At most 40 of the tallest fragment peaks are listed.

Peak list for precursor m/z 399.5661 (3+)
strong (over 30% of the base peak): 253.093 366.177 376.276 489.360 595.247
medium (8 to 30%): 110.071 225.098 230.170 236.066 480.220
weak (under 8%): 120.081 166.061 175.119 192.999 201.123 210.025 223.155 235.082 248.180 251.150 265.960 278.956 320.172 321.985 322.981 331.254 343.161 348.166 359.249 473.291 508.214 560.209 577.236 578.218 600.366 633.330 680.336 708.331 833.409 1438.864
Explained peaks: 110.07 -> Imm-H, 223.16 -> HI-28 internal, 225.10 -> a2, 230.17 -> whole tag, 235.08 -> b2-18, 251.15 -> HI internal, 253.09 -> b2, 343.16 -> IND internal, 348.17 -> b3-18, 359.25 -> y1-17, 366.18 -> b3, 376.28 -> y1, 480.22 -> b4, 489.36 -> y2, 577.24 -> b5-18, 578.22 -> b5-17, 595.25 -> b5, 680.34 -> a6, 708.33 -> b6
Proposed peptide: DHINDIIK[+229.1629] (99%)
Precursor error: +0.1 ppm | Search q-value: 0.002 | Protein match: Ras GTPase-activating-like protein IQGAP1 (IQGAP1, P46940) | Organism: Homo sapiens | Observed mass: 1195.676 Da | Order not shown by the fragments: D1-H2

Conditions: Species of origin: Homo sapiens. Sample conditions: material: esophageal biopsy; multiplexed: Barrett's esophagus, paired adjacent normal and non-Barrett's control biopsies. Cleaved with trypsin. Data acquired on Q Exactive HF-X. The peak lists were processed by MaxQuant, which moves fragments of known charge to their 1+ m/z.